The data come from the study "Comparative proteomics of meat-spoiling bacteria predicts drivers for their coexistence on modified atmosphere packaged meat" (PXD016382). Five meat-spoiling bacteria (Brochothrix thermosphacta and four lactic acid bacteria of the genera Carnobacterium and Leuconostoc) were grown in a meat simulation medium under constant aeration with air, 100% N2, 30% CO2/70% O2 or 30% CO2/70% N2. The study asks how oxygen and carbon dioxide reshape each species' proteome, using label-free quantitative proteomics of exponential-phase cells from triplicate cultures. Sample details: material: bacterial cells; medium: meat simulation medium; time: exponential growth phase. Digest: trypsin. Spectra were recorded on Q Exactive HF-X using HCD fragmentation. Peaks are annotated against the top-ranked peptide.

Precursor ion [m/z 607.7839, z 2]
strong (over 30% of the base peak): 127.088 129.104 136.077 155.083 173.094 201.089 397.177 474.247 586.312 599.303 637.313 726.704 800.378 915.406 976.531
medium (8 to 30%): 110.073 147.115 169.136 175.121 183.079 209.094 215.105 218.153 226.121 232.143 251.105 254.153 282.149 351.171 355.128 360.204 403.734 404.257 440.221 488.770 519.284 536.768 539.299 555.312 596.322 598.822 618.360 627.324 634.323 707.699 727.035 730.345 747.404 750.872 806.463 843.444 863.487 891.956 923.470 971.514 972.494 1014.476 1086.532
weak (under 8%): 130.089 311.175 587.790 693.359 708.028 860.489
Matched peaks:
175.121,y1
232.143,y2
360.204,y3
474.247,y4
637.313,y5
800.378,y6
915.406,y7
1014.476,y8
201.089,b2
183.079,b2-H2O
282.149,b3-H2O
397.177,b4-H2O
173.094,a2
136.077,imm Y
Possible identities:
1. EAVDYYNQGR 0.99
Chemical formula: C52H75N15O19; Monoisotopic mass: 1213.5364 Da; Intensity explained: 39%; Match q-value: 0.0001; Order not fixed by the main ion series: E1-A2